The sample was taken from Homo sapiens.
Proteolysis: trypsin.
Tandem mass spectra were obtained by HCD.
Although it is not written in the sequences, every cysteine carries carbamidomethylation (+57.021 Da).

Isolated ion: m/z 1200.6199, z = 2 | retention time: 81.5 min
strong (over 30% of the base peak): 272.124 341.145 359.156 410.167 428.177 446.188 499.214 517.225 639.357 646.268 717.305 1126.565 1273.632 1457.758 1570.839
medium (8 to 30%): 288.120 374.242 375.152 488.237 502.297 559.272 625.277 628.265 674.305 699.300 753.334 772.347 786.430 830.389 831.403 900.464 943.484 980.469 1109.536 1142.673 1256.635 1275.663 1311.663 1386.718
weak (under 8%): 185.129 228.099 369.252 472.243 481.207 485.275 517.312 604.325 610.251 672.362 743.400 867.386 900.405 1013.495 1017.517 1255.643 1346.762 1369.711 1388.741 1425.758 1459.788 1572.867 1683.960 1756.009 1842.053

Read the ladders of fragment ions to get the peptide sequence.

The precursor ion at m/z 1200.6199 carries charge 2+, so its neutral mass is 2399.225 Da.

Starting from water plus a proton (19.018), the y series reads from the C-terminus:
y ion 374.242: +355.224 = an unassigned stretch
y ion 502.297: +128.055 = Q
y ion 639.357: +137.060 = H
y ion 786.430: +147.073 = F
y ion 900.464: +114.034 = N
y ion 1126.565: +226.101 = possibly E + P (order not shown)
y ion 1273.632: +147.067 = F
y ion 1386.718: +113.086 = L/I
y ion 1457.758: +71.040 = A
y ion 1570.839: +113.081 = L/I
Subtracting the last y ion from MH+: 829.39 = an unassigned stretch

From the N-terminus, the b series, with one proton (1.007) as its origin:
b2 272.124: +271.117 = possibly D + R (order not shown)
b3 359.156: +87.032 = S
b4 446.188: +87.032 = S
b5 517.225: +71.037 = A
b6 646.268: +129.043 = E
b7 717.305: +71.037 = A
b8 830.389: +113.084 = L/I

Result: [gap 271.117]SSAEALLALF[gap 226.101]NFHQ[gap 355.224], incomplete where a mass is shown. Read L as L or I.

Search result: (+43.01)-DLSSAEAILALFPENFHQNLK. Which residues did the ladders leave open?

(+43.01)-DL weighs 271.117, for the gap of 271.117.
PE weighs 226.095, for the gap of 226.101.
NLK weighs 355.222, for the gap of 355.224.
Total: 2399.212 Da calculated, 2399.225 Da from the precursor.

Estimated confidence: confident, 99%
Explained peaks:
- 646.268: b6
- 717.305: b7
- 499.214: b5-H2O
- 1126.565: y9
- 428.177: b4-H2O
- 272.124: b2
- 359.156: b3
- 341.145: b3-H2O
- 639.357: y5
- 517.225: b5
- 446.188: b4
- 1273.632: y10
- 1570.839: y13
- 1457.758: y12
- 830.389: b8
- 1386.718: y11
- 1109.536: y9-NH3
- 753.334: int PENFHQ
- 900.464: y7
- 502.297: y4
- 374.242: y3
- 625.277: int PENFH
- 699.300: b7-H2O
- 786.430: y6
- 288.120: int SAE
- 375.152: int SSAE
- 485.275: y4-NH3
- 369.252: int AILA
- 185.129: int AI